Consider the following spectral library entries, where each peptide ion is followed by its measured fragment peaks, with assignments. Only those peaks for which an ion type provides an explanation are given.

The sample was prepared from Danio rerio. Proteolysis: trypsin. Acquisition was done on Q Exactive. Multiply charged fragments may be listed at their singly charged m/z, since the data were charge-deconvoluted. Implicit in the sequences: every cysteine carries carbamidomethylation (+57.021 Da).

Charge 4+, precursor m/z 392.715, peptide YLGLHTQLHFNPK
110.072 68 (imm H)
120.081 21 (imm F)
129.102 18 (y1-H2O)
130.086 7 (y1-NH3)
136.076 100 (imm Y)
143.118 22 (internal LG-CO)
147.113 12 (y1)
171.113 11 (internal LG)
226.155 5 (y2-H2O)
230.113 2 (internal TQ)
239.113 3 (internal HT)
244.166 14 (y2)
249.160 14 (a2)
251.149 5 (internal LH)
284.196 4 (internal LGL)
285.134 4 (internal HF)
308.171 3 (internal GLH)
358.209 3 (y3)
480.256 3 (internal LHTQ)
492.765 3 (y8^2+)
493.266 3 (y8^2+ isotope)
505.275 7 (y4)
642.336 4 (y5)
1103.568 18 (y9-H2O)
1121.585 26 (y9)
1291.691 22 (y11)
1404.769 4 (y12)
Chance of being right: 99%

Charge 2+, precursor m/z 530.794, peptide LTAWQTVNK
101.072 29 (imm Q)
129.102 100 (y1-H2O)
130.086 47 (y1-NH3)
147.113 61 (y1)
159.092 32 (imm W)
187.144 72 (a2)
197.128 65 (b2-H2O)
215.139 45 (b2)
261.156 33 (y2)
268.165 24 (b3-H2O)
461.272 28 (y4)
572.304 15 (y5-NH3)
589.329 26 (y5)
775.410 41 (y6)
846.445 62 (y7)
947.491 33 (y8)
Chance of being right: 99%

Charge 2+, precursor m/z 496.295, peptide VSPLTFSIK
120.081 8 (imm F)
129.102 8 (y1-H2O)
130.086 8 (y1-NH3)
147.113 14 (y1)
157.097 4 (internal SP-CO)
159.113 22 (a2)
169.097 2 (b2-H2O)
173.128 2 (internal SI-CO)
183.112 1 (internal SI-H2O)
183.149 23 (internal PL-CO)
185.092 3 (internal SP)
187.108 16 (b2)
201.124 2 (internal SI)
211.144 11 (internal PL)
221.129 2 (internal TF-CO)
249.123 2 (internal TF)
260.197 3 (y2)
294.180 4 (internal PLT-H2O)
312.191 4 (internal PLT)
318.143 2 (internal TFS-H2O)
336.156 2 (internal TFS)
347.229 4 (y3)
446.760 2 (y8^2+)
494.298 6 (y4)
546.291 2 (internal PLTFS)
595.344 32 (y5)
690.413 1 (y6-H2O)
708.427 20 (y6)
787.471 14 (y7-H2O)
805.481 100 (y7)
892.512 5 (y8)
Chance of being right: 99%

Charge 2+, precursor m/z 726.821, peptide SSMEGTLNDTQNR
101.071 6 (imm Q)
102.055 9 (imm E)
104.053 73 (imm M)
147.076 8 (a2)
158.093 3 (y1-NH3)
175.071 12 (b2)
175.119 17 (y1)
191.085 3 (internal SM-CO)
219.079 5 (internal SM)
233.095 10 (internal ME-CO)
261.090 23 (internal ME)
288.100 29 (b3-H2O)
289.161 7 (y2)
306.111 8 (b3)
318.111 7 (internal MEG)
417.218 7 (y3)
501.244 6 (y4-NH3)
518.269 31 (y4)
575.211 5 (b6-H2O)
633.295 23 (y5)
730.308 6 (y6-NH3)
747.336 63 (y6)
860.422 43 (y7)
961.465 27 (y8)
1000.479 8 (y9-H2O)
1001.452 13 (y9-NH3)
1018.489 100 (y9)
1147.526 42 (y10)
Chance of being right: 99%